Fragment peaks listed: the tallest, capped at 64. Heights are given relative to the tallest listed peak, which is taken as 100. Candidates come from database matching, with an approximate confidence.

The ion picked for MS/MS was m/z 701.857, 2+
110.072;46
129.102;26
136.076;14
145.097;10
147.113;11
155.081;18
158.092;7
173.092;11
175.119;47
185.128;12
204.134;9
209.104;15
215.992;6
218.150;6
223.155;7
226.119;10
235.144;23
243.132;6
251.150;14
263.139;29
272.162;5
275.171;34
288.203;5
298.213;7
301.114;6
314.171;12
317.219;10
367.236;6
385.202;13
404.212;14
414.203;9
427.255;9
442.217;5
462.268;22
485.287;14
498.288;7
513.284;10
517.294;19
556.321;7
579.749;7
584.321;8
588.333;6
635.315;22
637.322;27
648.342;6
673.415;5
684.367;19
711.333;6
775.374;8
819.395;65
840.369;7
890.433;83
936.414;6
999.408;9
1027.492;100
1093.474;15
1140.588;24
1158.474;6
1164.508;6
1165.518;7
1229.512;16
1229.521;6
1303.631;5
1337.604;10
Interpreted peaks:
H immonium 110.072
Y immonium 136.076
y1-NH3 158.092
y1 175.119
HA internal 209.104
LH-CO internal 223.155
a2 235.144
LH internal 251.150
b2 263.139
NAD internal 301.114
y4 462.268
a4 485.287
b4 513.284
a5 556.321
b5 584.321
y8 819.395
y9 890.433
y10 1027.492
y11 1140.588
y12 1303.631
Sequences that fit:
1. VYLHAGNADTVSR 0.99
Elemental formula: C60H95N19O20; Explained intensity: 53%; Bond coverage: 7 of 12; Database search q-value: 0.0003; Neutral mass: 1401.699 Da; Residues whose order the peaks leave open: G6-D9, T10-S12

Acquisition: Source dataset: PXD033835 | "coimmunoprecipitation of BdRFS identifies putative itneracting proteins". The sample originates from Brachypodium distachyon. Recorded for this sample: material: leaf; health: healthy; extract: co-immunoprecipitation eluate, in-gel trypsin digest. The digesting enzyme was trypsin. Analysis was carried out on Q Exactive HF. Processing: isotope clusters collapsed and converted to charge 1; other peaks left as measured.